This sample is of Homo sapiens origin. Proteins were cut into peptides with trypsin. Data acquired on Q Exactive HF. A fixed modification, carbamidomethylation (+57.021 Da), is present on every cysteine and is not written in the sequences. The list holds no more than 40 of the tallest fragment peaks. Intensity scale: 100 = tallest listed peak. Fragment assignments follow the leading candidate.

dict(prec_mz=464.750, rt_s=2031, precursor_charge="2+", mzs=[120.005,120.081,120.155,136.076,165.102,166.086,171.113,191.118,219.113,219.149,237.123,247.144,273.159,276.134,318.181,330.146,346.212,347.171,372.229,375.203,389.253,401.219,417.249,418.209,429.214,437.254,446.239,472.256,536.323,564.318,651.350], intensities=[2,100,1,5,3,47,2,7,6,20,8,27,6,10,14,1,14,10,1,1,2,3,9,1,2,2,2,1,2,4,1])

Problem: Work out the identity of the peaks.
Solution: 166.086 [y1+] | 237.123 [y2+] | 247.144 [b2+] | 346.212 [b3+] | 417.249 [b4+] | 564.318 [b5+] | 219.113 [y2-H2O+] | 347.171 [y3-H2O+] | 219.149 [a2+] | 389.253 [a4+] | 536.323 [a5+] | 171.113 [internal VA] | 276.134 [internal FQ] | 318.181 [internal FVA] | 418.209 [internal AFQA] | 446.239 [internal VAFQ] | 120.081 [immonium F]

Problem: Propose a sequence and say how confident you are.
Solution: VFVAFQAF
Confidence: almost certain, 99%

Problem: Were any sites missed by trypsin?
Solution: No, none.

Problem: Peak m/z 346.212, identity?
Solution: Peak at m/z 346.212, assigned b3+: the first 3 residues (VFV), charge 1+.